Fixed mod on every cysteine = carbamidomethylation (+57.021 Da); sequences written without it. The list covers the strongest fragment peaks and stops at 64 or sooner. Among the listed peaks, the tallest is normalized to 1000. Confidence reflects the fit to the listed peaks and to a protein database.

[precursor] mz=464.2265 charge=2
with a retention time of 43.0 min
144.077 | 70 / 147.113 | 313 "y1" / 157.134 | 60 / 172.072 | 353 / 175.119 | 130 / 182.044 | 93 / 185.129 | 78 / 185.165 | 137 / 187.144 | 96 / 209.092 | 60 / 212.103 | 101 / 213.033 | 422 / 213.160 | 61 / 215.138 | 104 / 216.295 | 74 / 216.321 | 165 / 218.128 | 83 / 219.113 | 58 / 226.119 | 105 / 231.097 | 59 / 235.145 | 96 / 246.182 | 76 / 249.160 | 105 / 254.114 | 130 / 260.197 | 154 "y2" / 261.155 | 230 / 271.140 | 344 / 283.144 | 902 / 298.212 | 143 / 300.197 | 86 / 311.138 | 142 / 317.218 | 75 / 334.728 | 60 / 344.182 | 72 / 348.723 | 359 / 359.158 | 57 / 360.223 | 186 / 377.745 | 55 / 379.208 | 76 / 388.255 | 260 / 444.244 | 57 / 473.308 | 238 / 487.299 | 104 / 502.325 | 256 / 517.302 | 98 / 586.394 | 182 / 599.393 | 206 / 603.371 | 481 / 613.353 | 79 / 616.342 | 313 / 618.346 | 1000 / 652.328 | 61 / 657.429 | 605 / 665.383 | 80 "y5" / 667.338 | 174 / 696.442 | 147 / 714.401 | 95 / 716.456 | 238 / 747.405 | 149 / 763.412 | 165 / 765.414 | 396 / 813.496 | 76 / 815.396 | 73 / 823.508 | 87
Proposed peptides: {"DM[Oxidation]ELYLK": "highly likely, 90%"}
PTMs: oxidation on M2
Molecular formula: C41H66N8O14S
Explained intensity: 5%
Bonds covered: 3 of 6
From protein: TBC1 domain family member 13 (TBC1D13, A0AAA9SJI3)
Protein positions: 376-382
Observed mass: 926.438 Da

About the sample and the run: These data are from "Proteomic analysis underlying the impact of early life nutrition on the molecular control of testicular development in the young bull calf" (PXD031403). Sample organism: Bos taurus. Sample details: material: testes parenchyma. Digest: trypsin. Instrument used: Q Exactive. Fragmentation used: HCD.